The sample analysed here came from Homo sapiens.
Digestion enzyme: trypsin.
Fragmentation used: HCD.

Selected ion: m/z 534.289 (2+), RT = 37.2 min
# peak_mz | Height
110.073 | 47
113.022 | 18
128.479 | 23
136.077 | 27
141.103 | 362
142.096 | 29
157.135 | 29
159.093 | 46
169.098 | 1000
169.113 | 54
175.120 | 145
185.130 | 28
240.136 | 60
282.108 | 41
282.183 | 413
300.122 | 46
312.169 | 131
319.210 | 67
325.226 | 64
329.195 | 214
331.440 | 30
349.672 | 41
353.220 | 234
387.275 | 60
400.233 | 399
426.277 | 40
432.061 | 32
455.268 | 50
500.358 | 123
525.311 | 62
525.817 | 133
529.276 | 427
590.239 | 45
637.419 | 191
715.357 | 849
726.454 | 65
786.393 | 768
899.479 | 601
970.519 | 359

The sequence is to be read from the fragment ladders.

Precursor: m/z 534.289; charge: 2+; neutral mass: 1066.563 Da.

y series | from C-terminus | start H2O + H+ (19.018):
y1 175.120: +156.102 = R
y3 329.195: +154.075 = perhaps G + P (order unknown)
y4 400.233: +71.038 = A
y5 529.276: +129.043 = E
y6 715.357: +186.081 = W
y7 786.393: +71.036 = A
y8 899.479: +113.086 = L/I
y9 970.519: +71.040 = A
MH+ - last y ion: 97.05 = P

b series, read from the N-terminus, starting from a proton (1.007):
b2 169.098: +168.091 = perhaps A + P (order unknown)
b3 282.183: +113.085 = L/I
b4 353.220: +71.037 = A

These steps get as far as PALAWEA[154.075 Da]R, leaving the gaps open. Each L may be isoleucine.

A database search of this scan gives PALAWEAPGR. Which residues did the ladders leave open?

The gap of 154.075 is PG, calculated 154.074.
Calculated mass 1066.556 Da; observed 1066.563 Da.

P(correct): 99%
Peak identities: 141.103 a2, 157.135 AL-28 internal, 159.093 immonium W, 169.098 b2, 175.120 y1, 185.130 AL internal, 282.183 b3, 312.169 y3-17, 325.226 a4, 329.195 y3, 349.672 y6-17^2+, 353.220 b4, 400.233 y4, 529.276 y5, 715.357 y6, 786.393 y7, 899.479 y8, 970.519 y9